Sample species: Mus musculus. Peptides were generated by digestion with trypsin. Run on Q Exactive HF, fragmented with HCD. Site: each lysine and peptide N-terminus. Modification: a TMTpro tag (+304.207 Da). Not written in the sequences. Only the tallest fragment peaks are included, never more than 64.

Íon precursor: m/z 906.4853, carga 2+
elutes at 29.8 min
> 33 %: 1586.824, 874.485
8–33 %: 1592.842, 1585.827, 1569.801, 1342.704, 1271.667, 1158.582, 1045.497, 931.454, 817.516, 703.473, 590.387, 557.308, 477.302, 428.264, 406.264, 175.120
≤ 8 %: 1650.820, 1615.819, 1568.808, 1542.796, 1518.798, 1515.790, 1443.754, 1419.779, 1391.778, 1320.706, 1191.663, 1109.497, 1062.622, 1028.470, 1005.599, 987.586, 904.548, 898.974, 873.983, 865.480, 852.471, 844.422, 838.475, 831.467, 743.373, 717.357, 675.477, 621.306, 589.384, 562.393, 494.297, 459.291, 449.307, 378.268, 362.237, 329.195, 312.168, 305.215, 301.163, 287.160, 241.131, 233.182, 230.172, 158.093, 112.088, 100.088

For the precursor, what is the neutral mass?
The calculation (m/z − 1.00728) × 2 returns 1810.956 Da.

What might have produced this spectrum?
1. TALINSTGEEVAM[Oxidation]R (99%)

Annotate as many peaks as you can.
874.485 is parent-CH4SO^2, 590.387 is b3, 703.473 is b4, 1045.497 is y10-CH4SO, 477.302 is b2, 1158.582 is y11-CH4SO, 406.264 is b1, 1342.704 is y13-CH4SO, 175.120 is y1, 1271.667 is y12-CH4SO, 428.264 is y4-CH4SO, 557.308 is y5-CH4SO, 931.454 is y9-CH4SO, 817.516 is b5, 1320.706 is b10, 844.422 is y8-CH4SO, 562.393 is a3, 743.373 is y7-CH4SO, 1191.663 is b9, 904.548 is b6, 305.215 is tag ion, 1391.778 is a11, 329.195 is y3-CH4SO, 378.268 is a1, 459.291 is b2-H2O, 158.093 is y1-NH3, 449.307 is a2, 675.477 is a4, 112.088 is imm. R-NH3, 621.306 is y5, 1419.779 is b11, 1005.599 is b7, 1109.497 is y10, 1062.622 is b8, 987.586 is b7-H2O